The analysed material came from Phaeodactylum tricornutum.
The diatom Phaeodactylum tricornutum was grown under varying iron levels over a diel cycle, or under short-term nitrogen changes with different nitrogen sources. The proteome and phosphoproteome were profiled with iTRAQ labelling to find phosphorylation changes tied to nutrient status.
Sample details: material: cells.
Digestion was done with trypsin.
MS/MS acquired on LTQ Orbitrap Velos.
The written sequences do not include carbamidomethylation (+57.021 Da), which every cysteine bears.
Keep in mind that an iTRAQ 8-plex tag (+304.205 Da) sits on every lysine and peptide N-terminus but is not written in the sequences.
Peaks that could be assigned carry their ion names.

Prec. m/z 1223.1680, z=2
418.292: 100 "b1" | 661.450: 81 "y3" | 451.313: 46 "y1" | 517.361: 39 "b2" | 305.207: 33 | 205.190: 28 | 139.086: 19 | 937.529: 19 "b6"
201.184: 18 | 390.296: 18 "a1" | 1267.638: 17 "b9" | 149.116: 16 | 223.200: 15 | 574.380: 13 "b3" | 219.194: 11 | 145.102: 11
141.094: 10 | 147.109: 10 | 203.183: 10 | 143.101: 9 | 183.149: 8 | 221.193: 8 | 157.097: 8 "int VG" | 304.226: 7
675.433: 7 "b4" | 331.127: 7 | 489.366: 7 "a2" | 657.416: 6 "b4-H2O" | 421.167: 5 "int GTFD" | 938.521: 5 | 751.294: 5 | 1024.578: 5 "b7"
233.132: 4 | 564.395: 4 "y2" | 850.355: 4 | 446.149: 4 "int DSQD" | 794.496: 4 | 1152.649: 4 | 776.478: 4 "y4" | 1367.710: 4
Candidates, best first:
#1 IVGTFDSQDVTTTDPIK [very high, 99%]
PTMs: only the fixed ones | Theoretical neutral mass: 2444.3260 Da | Precursor error: -1.9 ppm | Matched intensity: 60% | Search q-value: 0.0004 | Protein: Uncharacterized protein (PTTT1_LOCUS23007, A0A8J9S702) | Position in protein: 38-54